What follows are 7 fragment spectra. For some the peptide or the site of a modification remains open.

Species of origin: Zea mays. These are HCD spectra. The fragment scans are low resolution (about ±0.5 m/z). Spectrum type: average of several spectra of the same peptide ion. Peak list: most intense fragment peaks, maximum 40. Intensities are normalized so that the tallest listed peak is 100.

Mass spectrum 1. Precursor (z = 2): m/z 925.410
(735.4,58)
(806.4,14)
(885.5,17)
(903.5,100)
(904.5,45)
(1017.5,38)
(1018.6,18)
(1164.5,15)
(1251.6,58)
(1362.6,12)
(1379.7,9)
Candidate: EIDLQSM(ox)NPASQDEEK (high)
Bonds covered: 7 of 15; Stretches of unproven order: E1-L4, S11-K16
Matched peaks: y6 at 735.4; y7 at 806.4; y8 at 903.5; y9 at 1017.5; y10 at 1164.5; y11 at 1251.6; y12 at 1379.7; y8-H2O at 885.5; y12-NH3 at 1362.6; y8 13C at 904.5; y9 13C at 1018.6

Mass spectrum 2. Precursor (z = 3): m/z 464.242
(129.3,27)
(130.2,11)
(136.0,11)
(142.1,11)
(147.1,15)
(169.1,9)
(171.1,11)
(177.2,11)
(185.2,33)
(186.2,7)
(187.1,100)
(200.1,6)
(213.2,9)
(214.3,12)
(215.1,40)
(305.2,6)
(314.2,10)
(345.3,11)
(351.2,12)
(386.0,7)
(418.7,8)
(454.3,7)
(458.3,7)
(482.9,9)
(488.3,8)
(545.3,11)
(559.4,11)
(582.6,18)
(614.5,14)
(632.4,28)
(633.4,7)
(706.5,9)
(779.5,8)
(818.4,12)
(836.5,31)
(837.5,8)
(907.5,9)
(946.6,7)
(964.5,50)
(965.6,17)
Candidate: DVVIGAGFSGHGFK (very high)
Bonds covered: 11 of 13; Stretches of unproven order: D1-V2, G12-F13
Matched peaks: y1 at 147.1; y3 at 351.2; y4 at 488.3; y5 at 545.3; y6 at 632.4; y7 at 779.5; y8 at 836.5; y8(2+) at 418.7; y9 at 907.5; y9(2+) at 454.3; y10 at 964.5; y10(2+) at 482.9; b2 at 215.1; b3 at 314.2; b4(2+) at 214.3; y10-H2O at 946.6; a2 at 187.1; y8-H2O or a9 at 818.4; precursor-H2O(3+) at 458.3; y6 13C at 633.4; y8 13C at 837.5; y10 13C at 965.6

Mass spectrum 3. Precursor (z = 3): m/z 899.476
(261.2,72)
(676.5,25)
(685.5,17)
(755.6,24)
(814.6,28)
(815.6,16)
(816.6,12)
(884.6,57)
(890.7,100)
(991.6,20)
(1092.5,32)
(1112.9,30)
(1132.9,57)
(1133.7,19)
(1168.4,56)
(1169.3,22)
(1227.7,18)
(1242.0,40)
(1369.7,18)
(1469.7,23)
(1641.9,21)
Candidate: DVFASATERDIYTGDKLEIVVINK (high)
Bonds covered: 10 of 23; Stretches of unproven order: D1-V2, S5-D10, I11-T13, G14-D15, K16-L17, I19-V20, V21-I22, N23-K24
Matched peaks: y2 at 261.2; y6 at 685.5; y7 at 814.6; y11 at 1227.7; y20(2+) at 1132.9; y21(2+) at 1168.4; y22(2+) at 1242.0; b10 at 1092.5; b13 at 1469.7; b15 at 1641.9; b20(2+) at 1112.9; y20(3+) or b14-NH3(2+) at 755.6; y7 13C at 815.6

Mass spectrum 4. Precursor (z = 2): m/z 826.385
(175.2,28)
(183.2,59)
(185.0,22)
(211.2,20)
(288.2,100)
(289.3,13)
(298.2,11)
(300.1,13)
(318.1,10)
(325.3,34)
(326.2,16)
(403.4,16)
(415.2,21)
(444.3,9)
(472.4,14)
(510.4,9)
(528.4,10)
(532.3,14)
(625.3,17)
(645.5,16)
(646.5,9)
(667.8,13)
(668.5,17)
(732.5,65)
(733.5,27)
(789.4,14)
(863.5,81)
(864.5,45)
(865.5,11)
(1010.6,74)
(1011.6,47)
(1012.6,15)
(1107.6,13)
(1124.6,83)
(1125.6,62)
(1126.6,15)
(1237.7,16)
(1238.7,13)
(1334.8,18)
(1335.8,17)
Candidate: DSDPLNFMSLEDLR (very high)
Bonds covered: 10 of 13; Stretches of unproven order: D1-D3, L13-R14
Matched peaks: y2 at 288.2; y3 at 403.4; y4 at 532.3; y5 at 645.5; y6 at 732.5; y7 at 863.5; y8 at 1010.6; y9 at 1124.6; y10 at 1237.7; y11 at 1334.8; b3 at 318.1; b4 at 415.2; b5 at 528.4; b7 at 789.4; y9-NH3 at 1107.6; b2-H2O at 185.0; b3-H2O at 300.1; b5-H2O at 510.4; b6-NH3 at 625.3; y1 or a2 at 175.2; y6 13C at 733.5; y7 13C at 864.5; y8 13C at 1011.6; y9 13C at 1125.6; y10 13C at 1238.7; y11 13C at 1335.8

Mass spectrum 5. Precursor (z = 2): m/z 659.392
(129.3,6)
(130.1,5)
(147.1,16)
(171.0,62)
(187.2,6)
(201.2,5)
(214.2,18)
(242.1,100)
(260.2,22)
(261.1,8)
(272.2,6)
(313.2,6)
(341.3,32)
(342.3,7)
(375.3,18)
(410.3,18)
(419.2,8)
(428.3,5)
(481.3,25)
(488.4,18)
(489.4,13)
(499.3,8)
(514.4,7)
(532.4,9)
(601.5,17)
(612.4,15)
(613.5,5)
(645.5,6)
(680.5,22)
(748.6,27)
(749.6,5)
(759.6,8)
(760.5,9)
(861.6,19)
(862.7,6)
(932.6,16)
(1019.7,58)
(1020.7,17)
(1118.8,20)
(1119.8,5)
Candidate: AGAVSALFLLDIK (very high)
Bonds covered: 10 of 12; Stretches of unproven order: A1-A3
Matched peaks: y1 at 147.1; y2 at 260.2; y3 at 375.3; y4 at 488.4; y5 at 601.5; y6 at 748.6; y7 at 861.6; y8 at 932.6; y9 at 1019.7; y10 at 1118.8; y2-H2O at 242.1; y6 13C at 749.6; y7 13C at 862.7; y9 13C at 1020.7; y10 13C at 1119.8

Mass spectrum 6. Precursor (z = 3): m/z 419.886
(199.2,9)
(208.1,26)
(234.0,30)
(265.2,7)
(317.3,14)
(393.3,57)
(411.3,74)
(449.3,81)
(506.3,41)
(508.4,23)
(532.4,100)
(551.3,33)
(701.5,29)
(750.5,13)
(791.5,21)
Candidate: EISHTISASANK (low)
Matched peaks: y8 at 791.5; y10(2+) at 508.4; b4(2+) at 234.0; b4-H2O at 449.3; b8-H2O(2+) at 411.3

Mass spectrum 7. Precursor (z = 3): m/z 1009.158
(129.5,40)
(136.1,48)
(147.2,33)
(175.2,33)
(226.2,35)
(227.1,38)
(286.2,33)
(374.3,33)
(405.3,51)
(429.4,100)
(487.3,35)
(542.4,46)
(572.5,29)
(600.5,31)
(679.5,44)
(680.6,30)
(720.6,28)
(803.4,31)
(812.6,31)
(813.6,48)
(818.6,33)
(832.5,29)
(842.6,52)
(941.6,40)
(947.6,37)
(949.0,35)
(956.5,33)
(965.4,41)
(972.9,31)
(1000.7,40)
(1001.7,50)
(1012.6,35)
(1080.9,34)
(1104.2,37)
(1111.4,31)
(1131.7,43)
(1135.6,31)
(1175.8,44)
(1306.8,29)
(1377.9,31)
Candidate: ATSNIC(cam)TAQALLAN(deam)M(ox)AAMYAVYHGPAGLK (moderate); alternatively ATSNIC(cam)TAQ(deam)ALLANM(ox)AAMYAVYHGPAGLK (very low)
Localization is not certain.
Matched peaks (best match): y1 at 147.2; y6 at 542.4; y7 at 679.5; y8 at 842.6; y9 at 941.6; y10 at 1012.6; y11 at 1175.8; y12 at 1306.8; y13 at 1377.9; y21(2+) at 1104.2; b4 at 374.3; b5 at 487.3; b9 at 947.6; b11 at 1131.7; a7 at 720.6; immonium Y at 136.1